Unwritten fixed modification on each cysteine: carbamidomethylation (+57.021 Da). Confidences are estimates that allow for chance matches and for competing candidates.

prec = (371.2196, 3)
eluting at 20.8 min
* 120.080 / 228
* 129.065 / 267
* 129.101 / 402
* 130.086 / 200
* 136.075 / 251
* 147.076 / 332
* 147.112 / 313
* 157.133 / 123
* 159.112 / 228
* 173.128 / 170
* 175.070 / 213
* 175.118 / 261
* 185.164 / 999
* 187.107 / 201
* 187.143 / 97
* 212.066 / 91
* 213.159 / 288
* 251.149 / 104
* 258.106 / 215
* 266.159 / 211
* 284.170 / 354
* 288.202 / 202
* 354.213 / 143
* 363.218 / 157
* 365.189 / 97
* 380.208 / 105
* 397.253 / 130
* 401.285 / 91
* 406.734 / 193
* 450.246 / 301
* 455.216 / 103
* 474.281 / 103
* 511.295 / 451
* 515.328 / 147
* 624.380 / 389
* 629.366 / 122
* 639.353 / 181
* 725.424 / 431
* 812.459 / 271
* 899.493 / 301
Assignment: IVSSTLNLHK
Reliability: high, 99%
Molecular formula: C49H86N14O15 | Precursor error: -2.5 ppm | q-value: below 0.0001 | Protein match: Citramalyl-CoA lyase, mitochondrial (C01G10.7, Q93167) | Protein positions: 166-175
Labelled peaks: y(1)-H2O (129.101), y(1)-NH3 (130.086), int SS-CO (147.076), y(1) (147.112), int VS-CO (159.112), int SS (175.070), a(2) (185.164), int VS (187.107), b(2) (213.159), int LH (251.149), y(2)-H2O (266.159), y(2) (284.170), y(6)-H2O²⁺ (354.213), y(6)²⁺ (363.218), int NLH (365.189), y(3) (397.253), y(7)²⁺ (406.734), y(8)²⁺ (450.246), y(4) (511.295), y(5) (624.380), y(6) (725.424), y(7) (812.459), y(8) (899.493)

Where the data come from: The sample was taken from Caenorhabditis elegans. Sample details: material: embryos; treatment: heat stress (26 °C); extract: GFP-Trap immunoprecipitation. Enzyme: trypsin. Recorded with HCD fragmentation (instrument: Orbitrap Exploris 480).